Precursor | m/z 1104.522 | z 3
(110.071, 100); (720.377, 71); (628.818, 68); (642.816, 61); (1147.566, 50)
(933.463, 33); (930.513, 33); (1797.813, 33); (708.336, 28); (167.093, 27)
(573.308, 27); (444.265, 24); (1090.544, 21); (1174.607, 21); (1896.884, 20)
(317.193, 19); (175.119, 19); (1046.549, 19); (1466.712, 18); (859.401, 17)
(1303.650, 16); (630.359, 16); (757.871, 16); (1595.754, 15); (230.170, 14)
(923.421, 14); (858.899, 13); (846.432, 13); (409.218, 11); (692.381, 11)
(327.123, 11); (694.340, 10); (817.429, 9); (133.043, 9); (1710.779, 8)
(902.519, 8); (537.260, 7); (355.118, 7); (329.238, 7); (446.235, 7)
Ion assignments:
175.12 → y1
317.19 → y3
446.24 → y4
630.36 → y6
846.43 → y8
933.46 → y9
1046.55 → y10
1174.61 → y11
1303.65 → y12
1466.71 → y13
1595.75 → y14
1710.78 → y15
1797.81 → y16
1896.88 → y17
329.24 → b1
444.27 → b2
573.31 → b3
720.38 → b4
817.43 → b5
930.51 → b6
1090.54 → b7
1147.57 → b8
642.82 → b9++
708.34 → b10++
757.87 → b11++
858.90 → b13++
923.42 → b14++
692.38 → a4
902.52 → a6
355.12 → internal C[Carbamidomethyl]GH
110.07 → imm(H)
133.04 → imm(C(cam))
230.17 → tag ion
859.40 → b13++ 13C
Top hit: [TMT6plex]-VDEFPLC[Carbamidomethyl]GHMVSDEYEQLSSEALEAAR, probability 0.99
Chemical formula: C139[13C]4H220N35[15N]O50S2 | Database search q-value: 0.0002 | Neutral mass: 3310.544 Da | Order taken from the database: S20-E21, A22-L23

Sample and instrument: This sample is of Rattus norvegicus origin. Digestion was done with trypsin. Measurements were performed with LTQ Orbitrap Elite as the instrument.